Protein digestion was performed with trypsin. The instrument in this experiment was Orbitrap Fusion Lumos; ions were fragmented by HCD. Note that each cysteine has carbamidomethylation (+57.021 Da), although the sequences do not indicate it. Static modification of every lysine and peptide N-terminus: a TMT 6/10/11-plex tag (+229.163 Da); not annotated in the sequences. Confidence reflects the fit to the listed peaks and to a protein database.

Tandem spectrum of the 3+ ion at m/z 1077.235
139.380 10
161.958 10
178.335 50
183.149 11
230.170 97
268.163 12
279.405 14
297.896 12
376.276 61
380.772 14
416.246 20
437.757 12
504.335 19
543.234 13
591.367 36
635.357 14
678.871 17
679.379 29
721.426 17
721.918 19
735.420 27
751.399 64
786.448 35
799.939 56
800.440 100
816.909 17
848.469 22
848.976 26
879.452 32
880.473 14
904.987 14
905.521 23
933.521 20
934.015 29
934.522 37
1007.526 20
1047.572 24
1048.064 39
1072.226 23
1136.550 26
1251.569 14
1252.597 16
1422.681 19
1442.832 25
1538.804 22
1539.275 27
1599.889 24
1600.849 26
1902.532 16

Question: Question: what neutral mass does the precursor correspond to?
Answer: 3228.683 Da, the result of (m/z minus 1.00728) times 3.

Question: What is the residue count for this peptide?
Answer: 24 amino acid residues.

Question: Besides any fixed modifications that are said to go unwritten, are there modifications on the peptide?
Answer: No, none to report.

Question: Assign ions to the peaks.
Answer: 376.276 = y1 +K; 504.335 = y2 +Q; 591.367 = y3 +S; 751.399 = y4 +C; 879.452 = y5 +Q; 1007.526 = y6 +Q; 1136.550 = y7 +E; 1251.569 = y8 +D; 416.246 = b1 +W; 635.357 = b9++; 678.871 = b10++ +S; 735.420 = b11++ +I; 799.939 = b12++ +E; 848.469 = b13++ +P; 933.521 = b15++ +LG; 1047.572 = b17++ +LD; 268.163 = int PLG; 230.170 = intact tag; 800.440 = b12++ iso1; 848.976 = b13++ iso1; 934.015 = b15++ iso1; 934.522 = b15++ iso2; 1048.064 = b17++ iso1

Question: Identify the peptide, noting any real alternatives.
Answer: WLSTRPEVASIEPLGLDEQQCSQK
ID confidence: 99%
Lower-ranked matches: -

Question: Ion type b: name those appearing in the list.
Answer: b1, b9, b10, b11, b12, b13, b15 and b17.